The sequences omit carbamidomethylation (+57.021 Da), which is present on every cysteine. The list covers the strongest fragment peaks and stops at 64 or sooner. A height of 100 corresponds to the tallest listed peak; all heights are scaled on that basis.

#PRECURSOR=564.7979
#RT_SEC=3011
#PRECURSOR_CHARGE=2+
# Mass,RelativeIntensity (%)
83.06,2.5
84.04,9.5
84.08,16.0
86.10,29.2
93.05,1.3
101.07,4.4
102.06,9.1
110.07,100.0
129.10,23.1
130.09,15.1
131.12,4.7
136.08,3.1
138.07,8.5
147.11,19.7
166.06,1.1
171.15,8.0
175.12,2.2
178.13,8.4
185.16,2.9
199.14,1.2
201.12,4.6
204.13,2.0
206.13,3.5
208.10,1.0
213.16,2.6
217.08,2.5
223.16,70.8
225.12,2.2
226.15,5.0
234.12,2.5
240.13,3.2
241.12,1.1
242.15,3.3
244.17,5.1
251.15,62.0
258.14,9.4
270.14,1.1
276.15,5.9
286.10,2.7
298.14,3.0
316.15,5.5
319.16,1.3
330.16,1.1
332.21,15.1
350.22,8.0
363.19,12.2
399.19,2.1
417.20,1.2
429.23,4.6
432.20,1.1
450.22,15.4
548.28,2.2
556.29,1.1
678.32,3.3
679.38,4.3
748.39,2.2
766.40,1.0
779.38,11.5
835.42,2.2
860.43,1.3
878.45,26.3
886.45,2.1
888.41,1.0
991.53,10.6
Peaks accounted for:
147.11,y(1) +K
276.15,y(2) +E
363.19,y(3) +S
450.22,y(4) +S
678.32,y(6) +DI
779.38,y(7) +T
878.45,y(8) +V
991.53,y(9) +L
251.15,b(2) +HL
350.22,b(3) +V
679.38,b(6) +TDI
129.10,y(1)-H2O
130.09,y(1)-NH3
258.14,y(2)-H2O
432.20,y(4)-H2O
860.43,y(8)-H2O
332.21,b(3)-H2O
548.28,b(5)-H2O
748.39,b(7)-H2O
835.42,b(8)-H2O
223.16,a(2)
185.16,int LV-CO
201.12,int VT
213.16,int LV
217.08,int TD
298.14,int VTD-H2O
316.15,int VTD
330.16,int TDI
417.20,int TDIS
429.23,int LVTD
84.04,imm E-H2O
84.08,imm K-NH3
86.10,imm L/I
102.06,imm E
110.07,imm H
Suggested sequence: HLVTDISSEK (confidence 99%)
Modifications: none | Formula: C48H81N13O18 | Monoisotopic mass: 1127.5823 Da | Explained intensity: 86% | Bonds covered: 8 of 9 | From protein: alpha-amylase (LOC100788193, A0A0R0IUQ7) | Measured neutral mass: 1127.581 Da | Order not shown by the fragments: D5-I6

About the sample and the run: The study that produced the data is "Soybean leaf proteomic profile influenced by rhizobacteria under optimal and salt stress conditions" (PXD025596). This one is from Glycine max. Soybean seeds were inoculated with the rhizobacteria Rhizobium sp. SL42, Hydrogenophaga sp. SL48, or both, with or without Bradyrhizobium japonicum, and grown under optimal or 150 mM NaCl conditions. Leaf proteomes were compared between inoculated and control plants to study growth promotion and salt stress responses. Sample conditions: material: leaf; setting: growth chamber, vermiculite; time: 28 days after planting. The proteins were cleaved with trypsin. The mass spectrometer was Q Exactive HF.